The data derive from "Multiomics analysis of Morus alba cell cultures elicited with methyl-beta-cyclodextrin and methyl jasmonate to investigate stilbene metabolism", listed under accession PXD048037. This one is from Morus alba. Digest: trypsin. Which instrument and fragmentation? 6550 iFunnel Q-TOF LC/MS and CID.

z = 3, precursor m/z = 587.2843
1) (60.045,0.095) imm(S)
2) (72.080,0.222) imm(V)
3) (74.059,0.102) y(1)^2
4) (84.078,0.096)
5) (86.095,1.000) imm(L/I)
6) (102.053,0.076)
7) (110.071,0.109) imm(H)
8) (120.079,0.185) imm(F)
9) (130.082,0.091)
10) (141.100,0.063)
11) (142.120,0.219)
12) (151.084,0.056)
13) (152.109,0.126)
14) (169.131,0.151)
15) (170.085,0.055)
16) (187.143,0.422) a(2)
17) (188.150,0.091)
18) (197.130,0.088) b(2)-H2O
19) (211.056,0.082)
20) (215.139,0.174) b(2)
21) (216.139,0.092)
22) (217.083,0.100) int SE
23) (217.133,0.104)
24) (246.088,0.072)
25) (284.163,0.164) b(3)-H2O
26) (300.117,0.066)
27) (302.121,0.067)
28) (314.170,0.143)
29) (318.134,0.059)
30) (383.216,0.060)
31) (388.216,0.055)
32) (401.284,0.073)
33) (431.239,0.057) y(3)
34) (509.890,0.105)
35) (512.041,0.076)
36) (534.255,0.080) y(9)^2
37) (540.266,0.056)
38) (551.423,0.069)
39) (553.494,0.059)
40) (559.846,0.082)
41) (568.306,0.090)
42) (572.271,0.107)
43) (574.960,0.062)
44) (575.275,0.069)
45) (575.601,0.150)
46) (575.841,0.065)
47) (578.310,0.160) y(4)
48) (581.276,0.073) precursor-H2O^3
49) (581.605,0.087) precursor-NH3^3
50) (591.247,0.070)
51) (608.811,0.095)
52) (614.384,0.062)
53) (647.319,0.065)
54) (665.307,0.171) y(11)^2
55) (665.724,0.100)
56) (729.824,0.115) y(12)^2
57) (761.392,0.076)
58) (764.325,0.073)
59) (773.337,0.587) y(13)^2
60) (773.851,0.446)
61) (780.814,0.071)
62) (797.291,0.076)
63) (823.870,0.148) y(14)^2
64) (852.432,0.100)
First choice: LTSEFDSESSVFFHK (fairly confident, 90%)
Molecular formula: C80H114N18O27; Matched intensity: 50%; Source protein: Outer envelope pore protein 37 (L484_020346, W9RFB9); Protein positions: 48-62; Measured neutral mass: 1758.831 Da